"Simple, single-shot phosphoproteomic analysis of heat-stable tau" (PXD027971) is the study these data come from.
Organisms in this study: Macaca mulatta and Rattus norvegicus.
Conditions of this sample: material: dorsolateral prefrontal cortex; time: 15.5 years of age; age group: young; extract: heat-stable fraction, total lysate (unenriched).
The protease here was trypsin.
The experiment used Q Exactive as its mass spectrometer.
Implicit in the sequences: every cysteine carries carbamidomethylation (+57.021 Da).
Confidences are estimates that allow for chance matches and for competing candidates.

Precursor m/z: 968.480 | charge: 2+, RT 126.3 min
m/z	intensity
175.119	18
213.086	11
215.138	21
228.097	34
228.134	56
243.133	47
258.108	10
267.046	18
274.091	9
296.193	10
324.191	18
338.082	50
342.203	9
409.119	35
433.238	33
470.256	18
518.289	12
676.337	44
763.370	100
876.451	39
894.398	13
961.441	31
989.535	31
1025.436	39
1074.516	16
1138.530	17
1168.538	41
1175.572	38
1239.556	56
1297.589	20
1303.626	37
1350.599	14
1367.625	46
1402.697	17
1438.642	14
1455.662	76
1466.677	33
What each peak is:
175.119 y1 +R
518.289 y4 +TLE
763.370 y6 +NM
1025.436 y8 +M[+15.9949]D
1138.530 y9 +L
1239.556 y10 +T
1367.625 y11 +Q
1466.677 y12 +V
243.133 b2 +EL
342.203 b3 +V
470.256 b4 +Q
961.441 y8-64
1074.516 y9-64
1175.572 y10-64
1303.626 y11-64
1350.599 y11-17
1402.697 y12-64
324.191 b3-18
215.138 a2
Call: ELVQVQTLM[+15.9949]DNMTLER
ID confidence: 55%
Lower-ranked matches: ELVQVQTLMDNM[+15.9949]TLER (45%)
Precursor neutral mass: 1934.945 Da